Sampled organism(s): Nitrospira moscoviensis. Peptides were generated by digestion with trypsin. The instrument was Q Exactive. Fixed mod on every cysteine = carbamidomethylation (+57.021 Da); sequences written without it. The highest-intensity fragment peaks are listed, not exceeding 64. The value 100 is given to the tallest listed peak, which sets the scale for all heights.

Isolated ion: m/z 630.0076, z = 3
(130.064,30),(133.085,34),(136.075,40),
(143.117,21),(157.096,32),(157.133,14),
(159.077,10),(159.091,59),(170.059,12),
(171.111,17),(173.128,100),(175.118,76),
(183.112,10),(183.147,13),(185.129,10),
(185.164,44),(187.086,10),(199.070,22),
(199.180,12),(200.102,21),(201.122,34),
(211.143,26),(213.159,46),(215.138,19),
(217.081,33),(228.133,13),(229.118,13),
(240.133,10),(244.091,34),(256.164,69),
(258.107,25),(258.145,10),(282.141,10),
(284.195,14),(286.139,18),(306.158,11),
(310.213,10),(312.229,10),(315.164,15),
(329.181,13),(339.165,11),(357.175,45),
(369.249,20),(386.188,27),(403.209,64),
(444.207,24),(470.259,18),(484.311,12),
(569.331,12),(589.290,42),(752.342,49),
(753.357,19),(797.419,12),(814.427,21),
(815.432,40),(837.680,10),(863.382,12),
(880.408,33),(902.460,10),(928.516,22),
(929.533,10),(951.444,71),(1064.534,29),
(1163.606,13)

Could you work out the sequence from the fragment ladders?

The neutral mass calculated from the precursor m/z 630.0076 and charge 3+ is 1887.001 Da.

With water plus a proton (19.018) as the starting point, the y ladder from the C-terminus reads:
y1 175.118: +156.100 = R
y2 306.158: +131.040 = M
y3 403.209: +97.051 = P
y4 589.290: +186.081 = W
y5 752.342: +163.052 = Y
y6 880.408: +128.066 = Q
y7 951.444: +71.036 = A
y8 1064.534: +113.090 = L/I
y9 1163.606: +99.072 = V
How far from the last y ion to MH+? 724.40 = an open gap

The b series is read from the N-terminus and starts from a proton (1.007):
b 157.096: +156.089 = a mass that would fit R, or G + V
b 256.164: +99.068 = V
b 369.249: +113.085 = L/I

The complement of y 1163.606 lies 356.16 from b 369.249: an open gap

What the steps support is [gap 156.089]VL[gap 356.16]VLAQYWPMR; they leave the rest open. Leu and Ile weigh the same, so both are written L.

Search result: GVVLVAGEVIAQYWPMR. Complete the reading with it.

Gap 156.089 -> GV (156.090)
Gap 356.16 -> VAGE (356.170)
Its calculated mass is 1887.008 Da, and the precursor gives 1887.001.

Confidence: very high, 99%
Ions assigned:
* 175.118 = y1
* 306.158 = y2
* 403.209 = y3
* 589.290 = y4
* 752.342 = y5
* 880.408 = y6
* 951.444 = y7
* 1064.534 = y8
* 1163.606 = y9
* 157.096 = b2
* 256.164 = b3
* 369.249 = b4
* 386.188 = y3-17
* 863.382 = y6-17
* 228.133 = int(VAG)
* 258.107 = int(AGE)
* 284.195 = int(LVA)
* 286.139 = int(GEV)
* 312.229 = int(VVL)
* 357.175 = int(VAGE)
* 136.075 = imm. Y
* 159.091 = imm. W